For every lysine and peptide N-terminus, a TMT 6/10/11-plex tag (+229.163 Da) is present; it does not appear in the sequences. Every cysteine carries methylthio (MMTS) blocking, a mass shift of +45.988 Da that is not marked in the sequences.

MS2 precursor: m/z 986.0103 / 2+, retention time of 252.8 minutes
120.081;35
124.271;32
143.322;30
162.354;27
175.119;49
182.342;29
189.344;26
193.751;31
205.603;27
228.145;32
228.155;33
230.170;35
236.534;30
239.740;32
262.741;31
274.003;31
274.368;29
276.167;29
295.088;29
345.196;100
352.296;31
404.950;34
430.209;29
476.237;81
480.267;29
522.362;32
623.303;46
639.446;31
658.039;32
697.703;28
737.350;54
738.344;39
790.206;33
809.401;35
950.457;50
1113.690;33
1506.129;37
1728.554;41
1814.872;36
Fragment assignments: 175.119 (y1 +R), 276.167 (y2 +T), 809.401 (y7), 345.196 (b1 +D), 476.237 (b2 +M), 623.303 (b3 +F), 737.350 (b4 +N), 950.457 (b6 +VN), 120.081 (imm. F), 230.170 (tag ion)
Best match: DMFNVNVLALSICTR
ID confidence: 0.99
Modified residues: only the fixed ones | Precursor mass error: +3.5 ppm | Matched intensity: 36% | Bond coverage: 8 of 14 | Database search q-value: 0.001 | Protein match: Dehydrogenase/reductase SDR family member 11 (DHRS11, A0A2Z6DUF7) | Residues: 116-130 | Organism: Oryctolagus cuniculus | Residues whose order the peaks leave open: V5-N6, V7-L8, A9-C13

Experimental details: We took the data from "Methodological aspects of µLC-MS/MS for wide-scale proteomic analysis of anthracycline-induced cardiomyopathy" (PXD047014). Sample source (organism): Oryctolagus cuniculus. Sample conditions: strain: New Zealand White; material: left ventricular myocardium; tmt channels: daunorubicin-treated and saline control, 3 animals each. Digest: trypsin. Note that the data were acquired on Q Exactive with HCD fragmentation.